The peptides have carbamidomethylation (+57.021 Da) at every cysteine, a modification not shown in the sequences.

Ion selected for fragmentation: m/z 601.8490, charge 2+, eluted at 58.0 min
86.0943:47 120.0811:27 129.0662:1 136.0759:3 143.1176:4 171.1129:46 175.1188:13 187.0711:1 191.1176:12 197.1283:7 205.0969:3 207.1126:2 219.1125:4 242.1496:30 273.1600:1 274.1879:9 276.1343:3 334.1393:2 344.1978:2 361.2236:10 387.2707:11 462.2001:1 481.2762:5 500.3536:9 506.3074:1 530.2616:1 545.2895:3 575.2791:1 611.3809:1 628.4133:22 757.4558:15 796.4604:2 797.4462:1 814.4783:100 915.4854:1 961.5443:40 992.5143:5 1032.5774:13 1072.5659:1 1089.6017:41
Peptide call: IGAFGEQLIVR (prob. 0.99)
Modifications: none
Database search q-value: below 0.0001
From protein: Chromosome transmission fidelity protein 4 (SMACR_00006, A0A8S8ZKU1)
Taxon: Sordaria macrospora
Measured neutral mass: 1201.683 Da
Order taken from the database: none
What each peak is: [(814.4783, "y7"), (86.0943, "immonium L/I"), (171.1129, "b2"), (1089.6017, "y10"), (961.5443, "y8"), (242.1496, "b3"), (120.0811, "immonium F"), (628.4133, "y5"), (757.4558, "y6"), (1032.5774, "y9"), (175.1188, "y1"), (191.1176, "internal-AF-CO"), (387.2707, "y3"), (500.3536, "y4"), (274.1879, "y2"), (481.2762, "y8++"), (219.1125, "internal-AF"), (143.1176, "a2"), (276.1343, "internal-GAF"), (205.0969, "internal-FG"), (334.1393, "internal-FGE"), (796.4604, "y7-H2O"), (611.3809, "y5-NH3"), (575.2791, "b6"), (797.4462, "y7-NH3"), (129.0662, "internal-GA"), (462.2001, "internal-FGEQ"), (187.0711, "internal-GE")]

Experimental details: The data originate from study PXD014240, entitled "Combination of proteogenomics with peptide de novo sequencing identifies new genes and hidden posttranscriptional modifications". The sample was sourced from Sordaria macrospora. Sample details: strain: R19027 (wild type); genotype: wild type; genome: PRJNA391581; material: mycelium; time: 7 days; medium: BMM liquid medium; method: trypsin digestion, pH 8. Protease for the digest: trypsin.